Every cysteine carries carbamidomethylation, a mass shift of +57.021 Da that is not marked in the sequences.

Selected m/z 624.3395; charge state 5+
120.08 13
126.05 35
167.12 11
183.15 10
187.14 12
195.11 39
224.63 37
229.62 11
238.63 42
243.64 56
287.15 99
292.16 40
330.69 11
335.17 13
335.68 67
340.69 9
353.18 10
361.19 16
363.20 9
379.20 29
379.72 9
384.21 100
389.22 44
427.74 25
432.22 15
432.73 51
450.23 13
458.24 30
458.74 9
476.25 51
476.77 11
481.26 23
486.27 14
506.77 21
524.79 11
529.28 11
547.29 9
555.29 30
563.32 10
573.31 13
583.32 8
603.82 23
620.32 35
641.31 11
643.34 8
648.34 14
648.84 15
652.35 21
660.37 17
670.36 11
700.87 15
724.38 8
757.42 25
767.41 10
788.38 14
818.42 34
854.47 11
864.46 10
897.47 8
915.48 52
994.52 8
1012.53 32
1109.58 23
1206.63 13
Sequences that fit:
1. PPPSPPPPPPPPASPLPPPPPPPPPTPSSTTK (0.99)
Modifications: none
Chemical formula: C149H225N33O40
Precursor mass error: +0.8 ppm
Matched intensity: 46%
Bond coverage: 18 of 31
Protein match: Acrosin (ACR, P10323)
Species: Homo sapiens
Measured neutral mass: 3116.661 Da
Order not fixed by the main ion series: P10-P15, L16-P18, P27-K32
Annotation: 167.12 -> a(2), 195.11 -> b(2), 292.16 -> b(3), 353.18 -> internal PPAS, 361.19 -> y(7) 2+, 363.20 -> internal PPPA, 379.20 -> b(4), 389.22 -> internal PPPP, 450.23 -> internal PPPAS, 476.25 -> b(5), 486.27 -> internal PPPPP, 506.77 -> y(10) 2+, 547.29 -> internal PPPPAS, 555.29 -> y(11) 2+, 563.32 -> internal PPASPL, 573.31 -> b(6), 583.32 -> internal PPPPPP, 603.82 -> y(12) 2+, 620.32 -> y(6), 643.34 -> y(13)-H2O 2+, 652.35 -> y(13) 2+, 670.36 -> b(7), 700.87 -> y(14) 2+, 767.41 -> b(8), 818.42 -> y(8), 854.47 -> y(17) 2+, 864.46 -> b(9), 897.47 -> y(9)-H2O, 915.48 -> y(9), 994.52 -> y(10)-H2O, 1012.53 -> y(10), 1109.58 -> y(11), 1206.63 -> y(12)

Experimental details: The sample originates from Homo sapiens. Sample details: material: ejaculated spermatozoa. For digestion, trypsin was used. The method of fragmentation was HCD.